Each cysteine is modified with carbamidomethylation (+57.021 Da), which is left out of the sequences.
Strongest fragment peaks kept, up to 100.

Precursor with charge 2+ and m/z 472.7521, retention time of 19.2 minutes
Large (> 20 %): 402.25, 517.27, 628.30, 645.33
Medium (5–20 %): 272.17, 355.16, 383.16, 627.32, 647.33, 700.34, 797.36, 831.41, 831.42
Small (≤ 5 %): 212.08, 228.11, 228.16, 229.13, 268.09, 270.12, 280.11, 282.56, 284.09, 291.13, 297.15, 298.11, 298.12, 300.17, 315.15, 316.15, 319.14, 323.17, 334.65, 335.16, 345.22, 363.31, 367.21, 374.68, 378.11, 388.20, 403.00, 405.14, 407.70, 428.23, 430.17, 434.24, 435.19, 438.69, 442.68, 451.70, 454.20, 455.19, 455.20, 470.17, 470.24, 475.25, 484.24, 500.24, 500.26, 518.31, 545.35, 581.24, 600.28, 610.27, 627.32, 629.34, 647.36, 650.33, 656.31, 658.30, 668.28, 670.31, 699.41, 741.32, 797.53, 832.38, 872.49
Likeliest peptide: unknown

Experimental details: Species: Brucella abortus. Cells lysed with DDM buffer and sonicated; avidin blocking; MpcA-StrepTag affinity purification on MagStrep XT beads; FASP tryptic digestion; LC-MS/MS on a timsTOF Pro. Experimental condition: material: cell lysate; extract: Strep-tag affinity pull-down of MpcA (MagStrep XT beads). The proteins were cleaved with trypsin. Tandem mass spectra were obtained on timsTOF Pro.